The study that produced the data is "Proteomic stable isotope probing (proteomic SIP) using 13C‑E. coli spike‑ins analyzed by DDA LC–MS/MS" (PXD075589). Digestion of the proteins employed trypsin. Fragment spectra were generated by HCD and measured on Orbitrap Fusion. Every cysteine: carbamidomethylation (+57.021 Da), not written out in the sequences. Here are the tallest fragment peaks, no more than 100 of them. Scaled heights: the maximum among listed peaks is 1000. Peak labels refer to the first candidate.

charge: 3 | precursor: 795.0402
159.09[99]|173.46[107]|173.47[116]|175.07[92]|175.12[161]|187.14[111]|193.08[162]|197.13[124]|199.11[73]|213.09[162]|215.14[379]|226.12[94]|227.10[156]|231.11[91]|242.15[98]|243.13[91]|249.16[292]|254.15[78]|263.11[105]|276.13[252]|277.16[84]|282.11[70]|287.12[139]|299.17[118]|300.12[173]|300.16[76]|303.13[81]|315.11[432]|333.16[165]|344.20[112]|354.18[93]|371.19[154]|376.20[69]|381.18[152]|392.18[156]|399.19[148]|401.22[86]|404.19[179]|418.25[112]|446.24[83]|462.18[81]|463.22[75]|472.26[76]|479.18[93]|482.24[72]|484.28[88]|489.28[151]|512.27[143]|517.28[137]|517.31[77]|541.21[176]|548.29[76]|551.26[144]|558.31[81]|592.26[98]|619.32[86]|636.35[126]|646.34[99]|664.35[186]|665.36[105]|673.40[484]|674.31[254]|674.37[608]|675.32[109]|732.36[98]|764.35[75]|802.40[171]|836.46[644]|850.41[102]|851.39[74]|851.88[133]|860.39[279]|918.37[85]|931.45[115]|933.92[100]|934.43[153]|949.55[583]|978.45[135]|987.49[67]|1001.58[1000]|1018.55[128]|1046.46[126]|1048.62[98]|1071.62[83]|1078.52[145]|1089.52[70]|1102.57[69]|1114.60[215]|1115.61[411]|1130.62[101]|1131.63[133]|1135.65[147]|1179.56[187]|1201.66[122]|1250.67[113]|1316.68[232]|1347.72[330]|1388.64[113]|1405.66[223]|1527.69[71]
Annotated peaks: 860.39 -> y15++ | 674.31 -> y6+ | 1405.66 -> y12+ | 1179.56 -> y10+ | 664.35 -> b7+ | 802.40 -> y7+ | 193.08 -> y2+ | 934.43 -> y16++ isotope | 489.28 -> a6+ | 1078.52 -> y9+ | 517.28 -> b6+ | 978.45 -> b10+ | 851.88 -> y15-NH3++ | 636.35 -> a7+ | 299.17 -> b4+ | 931.45 -> y8+ | 1388.64 -> y12-NH3+ | 418.25 -> a5+ | 933.92 -> y16++ | 646.34 -> b7-H2O+ | 242.15 -> b3+ | 175.07 -> y2-H2O+ | 446.24 -> b5+ | 303.13 -> y3-H2O+
Ranked matches: {"GAIGFAFPGCPETFEKPQQQSS": 0.99}
Modified residues: only the fixed ones | Elemental formula: C106H155N27O34S | Precursor error: +1.6 ppm | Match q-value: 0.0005 | Peptide ends: one end was not made by the enzyme